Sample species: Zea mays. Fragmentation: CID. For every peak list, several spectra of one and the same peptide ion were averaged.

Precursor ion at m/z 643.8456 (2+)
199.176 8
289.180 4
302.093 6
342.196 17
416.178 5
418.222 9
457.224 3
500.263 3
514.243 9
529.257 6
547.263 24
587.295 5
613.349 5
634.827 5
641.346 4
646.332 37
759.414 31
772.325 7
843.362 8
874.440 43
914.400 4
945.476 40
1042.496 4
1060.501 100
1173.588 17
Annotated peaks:
y3+ 289.180
y4+ 418.222
y5+ 547.263
y6+ 646.332
y7+ 759.414
y8+ 874.440
y9+ 945.476
y10+ 1060.501
y11+ 1173.588
y11++ 587.295
b3+ 342.196
b6+ 641.346
y5-H2O+ 529.257
y10-H2O+ 1042.496
a2+ 199.176
a6+ 613.349
precursor-H2O++ 634.827
int. DAD 302.093
int. DLVE 457.224
Candidate sequences:
#1 LLDADLVEEAAK - secure
Elemental formula: C56H95N13O21; Calculated monoisotopic mass: 1285.6765 Da; Explained intensity: 91%; Cleavages seen: 9 of 11; Order taken from the database: A10-K12